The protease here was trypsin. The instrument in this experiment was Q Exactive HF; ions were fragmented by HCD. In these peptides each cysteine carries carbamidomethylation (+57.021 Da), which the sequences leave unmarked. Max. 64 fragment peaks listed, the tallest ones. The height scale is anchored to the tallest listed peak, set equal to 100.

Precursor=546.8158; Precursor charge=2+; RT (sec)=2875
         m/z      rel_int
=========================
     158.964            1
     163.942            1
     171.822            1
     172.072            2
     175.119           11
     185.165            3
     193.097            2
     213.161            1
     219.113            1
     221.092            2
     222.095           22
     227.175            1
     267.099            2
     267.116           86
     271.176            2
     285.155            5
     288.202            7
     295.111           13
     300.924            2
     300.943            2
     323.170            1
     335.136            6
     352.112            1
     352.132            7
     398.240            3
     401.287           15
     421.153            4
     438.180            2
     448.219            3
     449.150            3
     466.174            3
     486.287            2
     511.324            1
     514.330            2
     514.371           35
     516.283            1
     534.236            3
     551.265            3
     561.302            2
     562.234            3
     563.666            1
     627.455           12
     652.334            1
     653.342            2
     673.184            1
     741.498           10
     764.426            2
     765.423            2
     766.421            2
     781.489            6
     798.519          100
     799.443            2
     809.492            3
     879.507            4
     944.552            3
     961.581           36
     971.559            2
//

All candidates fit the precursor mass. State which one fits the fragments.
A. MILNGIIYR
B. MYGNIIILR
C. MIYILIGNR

Answer B: MYGNIIILR. Matched b and y ions stand at 2 for A, 11 for B and 2 for C.

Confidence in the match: 99%
Fragment ions: internal-GN (172.07); y1 (175.12); internal-YG-CO (193.10); internal-YG (221.09); internal-II (227.18); a2 (267.12); y2-NH3 (271.18); internal-GNI (285.16); y2 (288.20); b2 (295.11); internal-YGN (335.14); b3 (352.13); internal-GNII (398.24); y3 (401.29); a4 (438.18); internal-YGNI (448.22); b4-NH3 (449.15); b4 (466.17); y4 (514.37); b5-NH3 (562.23); y5 (627.46); y6 (741.50); y7-NH3 (781.49); y7 (798.52); y8-NH3 (944.55); y8 (961.58)